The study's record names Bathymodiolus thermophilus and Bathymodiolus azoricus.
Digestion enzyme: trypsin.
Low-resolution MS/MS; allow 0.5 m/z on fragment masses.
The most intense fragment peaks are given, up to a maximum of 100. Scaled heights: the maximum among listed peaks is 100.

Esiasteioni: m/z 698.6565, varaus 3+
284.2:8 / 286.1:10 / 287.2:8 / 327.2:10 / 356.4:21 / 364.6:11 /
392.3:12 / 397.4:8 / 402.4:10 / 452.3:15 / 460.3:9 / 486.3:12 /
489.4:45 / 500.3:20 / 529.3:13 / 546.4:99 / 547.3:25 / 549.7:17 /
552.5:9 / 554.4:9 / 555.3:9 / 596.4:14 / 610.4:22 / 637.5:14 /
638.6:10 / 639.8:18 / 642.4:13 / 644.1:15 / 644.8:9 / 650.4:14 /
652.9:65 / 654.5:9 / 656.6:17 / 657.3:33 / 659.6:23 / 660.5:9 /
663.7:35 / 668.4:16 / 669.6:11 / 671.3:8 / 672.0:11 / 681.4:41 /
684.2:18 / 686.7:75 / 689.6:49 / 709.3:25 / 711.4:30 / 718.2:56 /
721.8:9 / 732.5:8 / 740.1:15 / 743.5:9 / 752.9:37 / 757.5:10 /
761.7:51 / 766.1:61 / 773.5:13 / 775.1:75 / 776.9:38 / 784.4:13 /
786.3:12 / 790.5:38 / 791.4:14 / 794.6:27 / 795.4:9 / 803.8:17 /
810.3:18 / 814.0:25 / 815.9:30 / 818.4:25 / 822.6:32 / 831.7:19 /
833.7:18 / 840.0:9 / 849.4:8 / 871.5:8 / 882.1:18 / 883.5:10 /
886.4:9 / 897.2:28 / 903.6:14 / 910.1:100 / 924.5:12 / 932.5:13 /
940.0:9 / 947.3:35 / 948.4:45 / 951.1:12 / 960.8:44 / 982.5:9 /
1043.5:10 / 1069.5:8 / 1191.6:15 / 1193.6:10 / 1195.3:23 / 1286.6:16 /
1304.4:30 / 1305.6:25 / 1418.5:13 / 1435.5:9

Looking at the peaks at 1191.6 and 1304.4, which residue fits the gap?
The peaks are 112.8 apart, matching leucine or isoleucine (L/I) with residue mass 113.1.

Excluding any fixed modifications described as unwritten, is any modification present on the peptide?
The answer is no.

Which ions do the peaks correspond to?
b4 at 402.4 | y4 at 489.4 | y5-17 at 529.3 | y5 at 546.4 | y5 13C at 547.3 | b6-18 at 555.3 | b11^2 at 596.4 | y6-17 at 642.4 | b12^2 at 652.9 | y6 at 659.6 | y6 13C at 660.5 | b13^2 at 718.2 | y13^2 at 761.7 | b14-18^2 at 766.1 | y7-17 at 773.5 | b14^2 at 775.1 | y7 at 790.5 | y7 13C at 791.4 | b15-18^2 at 794.6 | y14^2 at 818.4 | y8 at 903.6 | b17^2 at 910.1 | b18^2 at 960.8 | b11 at 1191.6 | b12 at 1304.4 | b12 13C at 1305.6 | b13 at 1435.5

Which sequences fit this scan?
  GNDDGNTPQYEIMIGNVTR (prob. 99%)